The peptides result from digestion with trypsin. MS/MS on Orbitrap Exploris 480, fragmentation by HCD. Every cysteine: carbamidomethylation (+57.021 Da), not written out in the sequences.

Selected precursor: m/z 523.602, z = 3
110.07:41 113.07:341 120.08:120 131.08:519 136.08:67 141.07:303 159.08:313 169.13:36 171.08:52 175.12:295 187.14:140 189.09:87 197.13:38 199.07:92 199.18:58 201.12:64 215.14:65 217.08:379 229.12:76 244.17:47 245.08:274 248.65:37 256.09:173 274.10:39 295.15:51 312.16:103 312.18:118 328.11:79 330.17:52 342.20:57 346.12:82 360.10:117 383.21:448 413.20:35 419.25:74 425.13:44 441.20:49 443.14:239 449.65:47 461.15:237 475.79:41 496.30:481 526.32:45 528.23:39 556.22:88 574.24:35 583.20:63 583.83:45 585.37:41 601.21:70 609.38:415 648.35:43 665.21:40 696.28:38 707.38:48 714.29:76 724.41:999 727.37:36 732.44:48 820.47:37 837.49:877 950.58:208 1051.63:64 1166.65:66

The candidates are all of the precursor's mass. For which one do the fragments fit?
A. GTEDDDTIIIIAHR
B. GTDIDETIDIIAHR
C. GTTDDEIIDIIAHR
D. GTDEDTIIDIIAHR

D: GTDEDTIIDIIAHR.

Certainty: confident, 99%
Peak identities:
110.07  imm(H)
131.08  a2
141.07  b2-H2O
159.08  b2
175.12  y1
187.14  internal-TI-CO
189.09  internal-TD-CO
197.13  internal-TI-H2O
199.07  internal-TD-H2O
201.12  internal-ID-CO
215.14  internal-TI
217.08  internal-TD
229.12  internal-ID
245.08  internal-DE
248.65  y4++
256.09  b3-H2O
274.10  b3
295.15  y2-NH3
312.16  internal-DTI-H2O
312.18  y2
328.11  internal-TDE-H2O
330.17  internal-DTI
342.20  internal-IID
346.12  internal-TDE
360.10  internal-DED
383.21  y3
419.25  y7++
461.15  internal-TDED
475.79  y8++
496.30  y4
526.32  y9++
583.83  y10++
601.21  b6-H2O
609.38  y5
648.35  y11++
707.38  y6-NH3
714.29  b7-H2O
724.41  y6
820.47  y7-NH3
837.49  y7
950.58  y8
1051.63  y9
1166.65  y10